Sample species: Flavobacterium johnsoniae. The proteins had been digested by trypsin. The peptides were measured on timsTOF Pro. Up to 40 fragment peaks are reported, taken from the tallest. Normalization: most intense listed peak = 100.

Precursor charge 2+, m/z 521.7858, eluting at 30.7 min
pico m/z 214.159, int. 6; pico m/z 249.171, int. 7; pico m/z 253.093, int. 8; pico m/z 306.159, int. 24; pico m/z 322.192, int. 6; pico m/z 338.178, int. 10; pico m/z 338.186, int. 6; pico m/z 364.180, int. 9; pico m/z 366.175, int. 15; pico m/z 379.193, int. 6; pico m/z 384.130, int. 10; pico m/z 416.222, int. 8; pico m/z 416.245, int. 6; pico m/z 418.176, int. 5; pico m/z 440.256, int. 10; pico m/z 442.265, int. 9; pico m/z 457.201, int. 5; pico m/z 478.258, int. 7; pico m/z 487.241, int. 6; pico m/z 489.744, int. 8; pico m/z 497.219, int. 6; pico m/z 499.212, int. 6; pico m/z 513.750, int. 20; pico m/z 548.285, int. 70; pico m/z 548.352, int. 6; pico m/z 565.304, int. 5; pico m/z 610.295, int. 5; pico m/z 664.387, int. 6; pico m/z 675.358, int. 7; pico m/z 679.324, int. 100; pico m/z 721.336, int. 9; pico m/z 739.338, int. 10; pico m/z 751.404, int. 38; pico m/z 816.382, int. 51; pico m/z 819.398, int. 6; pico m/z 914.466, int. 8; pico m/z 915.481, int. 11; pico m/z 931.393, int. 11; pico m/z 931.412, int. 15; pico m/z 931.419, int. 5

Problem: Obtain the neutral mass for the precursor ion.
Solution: 1041.557 Da [(m/z − 1.00728) × 2].

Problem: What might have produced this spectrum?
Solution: KYSVFGSVR
ID confidence: 0.98

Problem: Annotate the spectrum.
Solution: 379.193 = b3 | 478.258 = b4 | 548.285 = y5-NH3 | 565.304 = y5 | 751.404 = y7 | 914.466 = y8
Looks chimeric with: IDHMLEMR/2 at m/z 522.75, with 306.159 = y2 | 366.175 = b3 | 610.295 = b5 | 679.324 = y5 | 739.338 = b6 | 816.382 = y6